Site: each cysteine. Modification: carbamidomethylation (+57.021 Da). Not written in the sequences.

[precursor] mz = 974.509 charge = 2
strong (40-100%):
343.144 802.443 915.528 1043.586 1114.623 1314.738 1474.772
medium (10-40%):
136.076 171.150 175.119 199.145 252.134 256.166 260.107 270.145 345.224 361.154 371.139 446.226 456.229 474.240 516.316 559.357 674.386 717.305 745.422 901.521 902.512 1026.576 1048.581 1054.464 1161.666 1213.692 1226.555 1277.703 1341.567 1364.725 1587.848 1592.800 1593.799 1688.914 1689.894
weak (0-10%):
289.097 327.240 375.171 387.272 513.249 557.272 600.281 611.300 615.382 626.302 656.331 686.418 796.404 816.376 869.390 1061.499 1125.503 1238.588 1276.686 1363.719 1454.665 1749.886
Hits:
1. VCTICTVAQIGADTLGLR	good
PTMs: only the fixed ones; Elemental formula: C81H142N24O27S2; Monoisotopic mass: 1946.9918 Da; Bonds covered: 14 of 17; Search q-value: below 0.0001; Protein: Coatomer subunit alpha (NEZAVI_LOCUS3146, A0A9P0H3A2); Species: Nezara viridula; Order not fixed by the main ion series: V1-C2, T14-L15, G16-L17
Fragment assignments: y1 (175.119), b2 (260.107), b3-H2O (343.144), y3 (345.224), b3 (361.154), CTI internal (375.171), b4-H2O (456.229), b4 (474.240), y5 (559.357), y6 (674.386), b6-H2O (717.305), y7 (745.422), y8 (802.443), b7-H2O (816.376), y9 (915.528), y10 (1043.586), y11 (1114.623), y12 (1213.692), y13 (1314.738), y14 (1474.772), y15 (1587.848), y16 (1688.914)

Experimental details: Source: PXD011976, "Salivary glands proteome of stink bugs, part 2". The biological material was derived from Nezara viridula. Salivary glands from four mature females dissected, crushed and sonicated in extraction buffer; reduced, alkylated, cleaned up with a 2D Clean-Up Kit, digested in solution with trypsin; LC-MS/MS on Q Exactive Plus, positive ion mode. Conditions of this sample: material: salivary glands; sex and stage: mature female; extract: soluble protein extract, trypsin digest. The digesting enzyme was trypsin. Instrument = Q Exactive Plus.